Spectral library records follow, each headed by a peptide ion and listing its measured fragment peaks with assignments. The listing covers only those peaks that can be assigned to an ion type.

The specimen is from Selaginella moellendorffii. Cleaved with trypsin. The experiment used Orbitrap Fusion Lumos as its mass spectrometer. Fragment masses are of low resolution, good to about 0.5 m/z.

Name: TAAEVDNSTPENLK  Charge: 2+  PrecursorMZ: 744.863
600.58 | 100 "y5"
601.56 | 28 "y5 isotope"
701.60 | 46 "y6"
735.84 | 81 "p-H2O++"
788.60 | 29 "y7 or b8"
871.66 | 27 "b9-H2O"
889.56 | 37 "b9"
902.67 | 30 "y8"
1017.73 | 62 "y9"
1018.71 | 28 "y9 isotope"
1116.83 | 45 "y10"
1117.84 | 27 "y10 isotope"
1342.90 | 18 "b13"
Posterior probability: 99%

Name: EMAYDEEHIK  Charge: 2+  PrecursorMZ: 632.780
610.25 | 9 "b5"
624.10 | 100 "p-H2O++"
655.53 | 2 "y5"
770.60 | 9 "y6"
771.57 | 4 "y6 isotope"
933.69 | 4 "y7"
1004.70 | 7 "y8"
Posterior probability: 99%

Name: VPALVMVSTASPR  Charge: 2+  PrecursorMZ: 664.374
480.40 | 21 "b5"
531.44 | 16 "y5"
611.57 | 32 "b6"
615.20 | 38 "y12++"
618.38 | 47 "y6"
655.24 | 100 "p-H2O++"
710.57 | 26 "b7"
717.61 | 42 "y7"
848.66 | 81 "y8"
849.67 | 35 "y8 isotope"
947.72 | 55 "y9"
948.72 | 21 "y9 isotope"
Posterior probability: 99%